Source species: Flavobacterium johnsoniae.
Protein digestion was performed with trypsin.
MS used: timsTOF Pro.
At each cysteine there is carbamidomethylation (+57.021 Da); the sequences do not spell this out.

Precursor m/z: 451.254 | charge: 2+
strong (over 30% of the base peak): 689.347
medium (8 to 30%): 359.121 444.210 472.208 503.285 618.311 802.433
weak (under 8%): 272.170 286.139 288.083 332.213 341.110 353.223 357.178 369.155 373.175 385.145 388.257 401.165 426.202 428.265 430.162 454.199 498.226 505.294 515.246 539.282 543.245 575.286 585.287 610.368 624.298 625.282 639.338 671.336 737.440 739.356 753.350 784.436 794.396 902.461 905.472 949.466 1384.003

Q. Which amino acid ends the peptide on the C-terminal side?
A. Lysine, i.e. K.

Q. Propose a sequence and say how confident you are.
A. VIADDGIAK
Confidence in the match: 99%

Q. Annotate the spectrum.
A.
y4: 388.257
y5: 503.285
y6: 618.311
y7: 689.347
y8: 802.433
y7-H2O: 671.336
int(DGI): 286.139
int(DDG): 288.083
int(DGIA): 357.178
int(ADDG): 359.121
int(DDGI): 401.165

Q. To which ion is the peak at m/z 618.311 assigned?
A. m/z 618.311 is due to y6, that is, the last 6 residues (DDGIAK), charge 1+.

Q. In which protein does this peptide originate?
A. ATP synthase subunit alpha (atpA, A5FL34), residues 311 to 319.

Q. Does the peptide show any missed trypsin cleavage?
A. No site was missed.